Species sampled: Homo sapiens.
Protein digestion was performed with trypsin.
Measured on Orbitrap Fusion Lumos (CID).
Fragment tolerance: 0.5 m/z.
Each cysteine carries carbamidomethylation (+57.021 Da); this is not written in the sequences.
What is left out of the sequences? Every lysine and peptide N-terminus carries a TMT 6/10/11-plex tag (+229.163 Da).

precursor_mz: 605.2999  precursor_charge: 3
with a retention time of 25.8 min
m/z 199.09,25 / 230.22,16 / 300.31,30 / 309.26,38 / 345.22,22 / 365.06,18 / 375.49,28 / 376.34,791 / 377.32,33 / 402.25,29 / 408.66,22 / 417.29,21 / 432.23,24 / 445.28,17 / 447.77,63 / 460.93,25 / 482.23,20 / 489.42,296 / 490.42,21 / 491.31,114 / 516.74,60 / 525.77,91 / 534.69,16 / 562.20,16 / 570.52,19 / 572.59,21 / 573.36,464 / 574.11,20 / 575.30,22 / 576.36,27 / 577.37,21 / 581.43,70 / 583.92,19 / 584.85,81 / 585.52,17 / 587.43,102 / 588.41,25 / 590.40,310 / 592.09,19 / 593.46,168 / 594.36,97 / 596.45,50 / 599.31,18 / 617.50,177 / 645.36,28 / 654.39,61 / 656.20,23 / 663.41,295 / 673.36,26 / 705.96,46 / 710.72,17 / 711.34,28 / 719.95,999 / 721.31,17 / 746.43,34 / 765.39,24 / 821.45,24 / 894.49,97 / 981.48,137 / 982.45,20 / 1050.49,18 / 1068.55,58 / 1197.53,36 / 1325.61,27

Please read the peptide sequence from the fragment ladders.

The 3+ precursor ion, m/z 605.2999, has neutral mass 1812.878 Da.

Reading the y ions from the C-terminus, with water plus a proton (19.018) as the start:
y1 376.34: +357.32 = K(+229.16)
y2 489.42: +113.08 = L/I
y3 617.50: +128.08 = Q
y4 746.43: +128.93 = E
From the last y ion up to MH+: 1067.46 = unidentified residues

b series, N-terminal end first, starting from the mass of a proton (1.007):
b2 445.28: +444.27 = possibly N + T, or Q + S, after taking off the terminal +229.16 (order not shown)
b4 765.39: +320.11 = maybe C(+57.02) + C(+57.02)
b5 894.49: +129.10 = E
b6 981.48: +86.99 = S
b7 1068.55: +87.07 = S
b8 1197.53: +128.98 = E
b9 1325.61: +128.08 = Q
Interval from the last b ion to the full peptide (MH+ less H2O): 470.26 = possibly K(+229.16) + L/I (order not shown)

These steps get as far as [gap 444.27][gap 320.11]ESSEQLK, leaving the gaps open. Each L may be isoleucine.

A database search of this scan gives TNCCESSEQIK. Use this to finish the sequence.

- [+229.1629]-TN: calculated 444.254, observed 444.27
- C[+57.0215]C[+57.0215]: calculated 320.061, observed 320.11
Calculated mass 1812.875 Da; observed 1812.878 Da.

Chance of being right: 99%
Peaks accounted for:
y1: 376.34
y2: 489.42
y3: 617.50
y3²⁺: 309.26
y4: 746.43
y6²⁺: 460.93
b2: 445.28
b4: 765.39
b5: 894.49
b5²⁺: 447.77
b6: 981.48
b6²⁺: 491.31
b7: 1068.55
b8: 1197.53
b9: 1325.61
b9²⁺: 663.41
b10²⁺: 719.95
y8-H2O²⁺: 596.45
b3-H2O: 587.43
b6-H2O²⁺: 482.23
b8-H2O²⁺: 590.40
b9-H2O²⁺: 654.39
b7-H2O²⁺ or y7²⁺: 525.77
y1+i: 377.32
y2+i: 490.42
b6+i: 982.45